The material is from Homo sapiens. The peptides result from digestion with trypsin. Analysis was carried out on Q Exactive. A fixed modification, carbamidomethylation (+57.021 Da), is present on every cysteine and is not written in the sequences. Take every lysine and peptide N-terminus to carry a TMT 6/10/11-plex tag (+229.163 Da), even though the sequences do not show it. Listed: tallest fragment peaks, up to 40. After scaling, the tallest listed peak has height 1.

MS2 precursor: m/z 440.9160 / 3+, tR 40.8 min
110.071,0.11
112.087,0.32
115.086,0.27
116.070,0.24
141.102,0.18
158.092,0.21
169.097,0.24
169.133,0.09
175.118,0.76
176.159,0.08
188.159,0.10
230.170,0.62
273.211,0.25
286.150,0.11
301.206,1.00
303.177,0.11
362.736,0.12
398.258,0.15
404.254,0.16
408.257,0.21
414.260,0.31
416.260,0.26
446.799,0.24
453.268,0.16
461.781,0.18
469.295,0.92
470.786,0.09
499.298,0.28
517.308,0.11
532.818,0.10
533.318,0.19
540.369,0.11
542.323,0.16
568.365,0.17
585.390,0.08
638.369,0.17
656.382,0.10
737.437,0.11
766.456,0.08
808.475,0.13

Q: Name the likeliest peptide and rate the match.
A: APAVRT[Phospho]LQR
Confidence: 0.99

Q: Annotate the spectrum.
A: 112.087 immonium R-NH3, 141.102 internal PA-CO, 158.092 y(1)-NH3, 169.097 internal PA, 175.118 y(1), 230.170 cleaved tag, 273.211 a(1), 286.150 y(2)-NH3, 301.206 b(1), 303.177 y(2), 362.736 b(5)^2, 398.258 b(2), 404.254 b(6)-H3PO4^2, 408.257 parent-H3PO4^3, 416.260 y(3), 461.781 y(8)-H3PO4^2, 469.295 b(3), 499.298 y(4)-H3PO4, 540.369 a(4), 568.365 b(4)

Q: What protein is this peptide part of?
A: Plakophilin-3 (PKP3, Q9Y446), residues 245 to 253.